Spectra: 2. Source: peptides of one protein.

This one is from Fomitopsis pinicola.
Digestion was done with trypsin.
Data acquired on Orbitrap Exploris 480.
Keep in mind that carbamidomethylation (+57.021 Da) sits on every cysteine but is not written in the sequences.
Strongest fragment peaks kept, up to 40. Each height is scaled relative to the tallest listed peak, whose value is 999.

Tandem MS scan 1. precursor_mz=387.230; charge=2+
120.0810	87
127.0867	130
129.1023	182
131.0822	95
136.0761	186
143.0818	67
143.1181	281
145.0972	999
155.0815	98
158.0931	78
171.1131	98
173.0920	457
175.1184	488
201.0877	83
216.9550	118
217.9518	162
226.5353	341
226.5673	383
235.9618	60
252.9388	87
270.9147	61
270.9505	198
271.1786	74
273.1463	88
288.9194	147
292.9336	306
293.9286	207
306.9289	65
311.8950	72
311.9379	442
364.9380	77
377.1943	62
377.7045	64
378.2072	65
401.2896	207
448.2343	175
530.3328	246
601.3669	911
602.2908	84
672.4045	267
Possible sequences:
#1 TAAEILR | 98%
Marked peaks:
145.10 a2+
601.37 y5+
175.12 y1+
173.09 b2+
672.40 y6+
530.33 y4+
401.29 y3+
155.08 b2-H2O+
201.09 internal-AE
158.09 y1-NH3+
271.18 y2-NH3+
143.08 internal-AA

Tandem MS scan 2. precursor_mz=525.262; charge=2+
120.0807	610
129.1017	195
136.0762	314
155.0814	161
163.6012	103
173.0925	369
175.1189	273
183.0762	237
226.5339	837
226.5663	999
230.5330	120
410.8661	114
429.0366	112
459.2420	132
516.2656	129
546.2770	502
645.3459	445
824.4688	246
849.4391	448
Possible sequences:
#1 EAGFVSHFR | 99%
Marked peaks:
120.08 Imm-F
546.28 y4+
849.44 y7+
645.35 y5+
173.09 a2+
175.12 y1+
183.08 b2-H2O+
459.24 y3+

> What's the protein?
Nuclear pore protein (FOMPIDRAFT_1051823, S8E3S0, Fomitopsis schrenkii).

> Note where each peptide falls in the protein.
EAGFVSHFR (378-386), TAAEILR (715-721).

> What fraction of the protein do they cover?
Covered: 16 of 865 residues = 2%.